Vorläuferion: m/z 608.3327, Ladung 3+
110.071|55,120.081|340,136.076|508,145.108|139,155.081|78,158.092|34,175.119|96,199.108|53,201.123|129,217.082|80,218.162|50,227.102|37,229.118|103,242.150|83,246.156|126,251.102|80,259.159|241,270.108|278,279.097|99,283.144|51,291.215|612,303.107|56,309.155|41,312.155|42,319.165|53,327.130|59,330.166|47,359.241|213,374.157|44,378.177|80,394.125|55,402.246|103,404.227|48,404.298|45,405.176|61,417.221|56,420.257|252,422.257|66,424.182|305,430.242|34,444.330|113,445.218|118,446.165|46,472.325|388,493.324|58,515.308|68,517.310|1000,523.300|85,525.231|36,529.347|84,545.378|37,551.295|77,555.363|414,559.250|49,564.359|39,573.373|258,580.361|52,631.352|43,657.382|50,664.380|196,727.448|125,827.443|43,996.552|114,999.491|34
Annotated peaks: 120.08 Imm-F, 136.08 Imm-Y, 145.11 tag ion, 155.08 int(PG), 199.11 int(TP), 218.16 a1+, 227.10 int(PE), 246.16 b1+, 251.10 int(DY-CO), 259.16 y3++, 270.11 int(PGD), 279.10 int(DY), 291.22 y1+, 309.16 int(PGPG), 327.13 int(GPGD), 359.24 b2+, 402.25 y2-H2O+, 420.26 y2+, 424.18 int(PGPGD), 444.33 a3+, 472.33 b3+, 517.31 y3+, 545.38 a4+, 555.36 b4-H2O+, 573.37 b4+, 664.38 y4+, 727.45 b6+, 827.44 y5+, 996.55 b9+, 999.49 y7+
ID: (+144.10)-TLLTPGPGDYFPEK(+144.10) [99%]
Mods: an iTRAQ 4-plex tag on the N-terminus and an iTRAQ 4-plex tag on K14
Elemental formula: C80[13C]6H131N17[15N]2O24
Precursor error: +0.3 ppm
Intensity explained: 75%
Backbone bonds with an ion: 11 of 13
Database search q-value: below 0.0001
Protein match: Ciliary microtubule associated protein 1A (Cimap1a, Q920N1)
Residues: 97-110
Precursor neutral mass: 1821.976 Da
Order not fixed by the main ion series: P5-G6, G8-D9

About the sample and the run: Sample source (organism): Mus musculus. Sample details: material: sperm; itraq mix: Cmtm4 knockout and wild type. Proteins were digested with trypsin. Instrument: Q Exactive.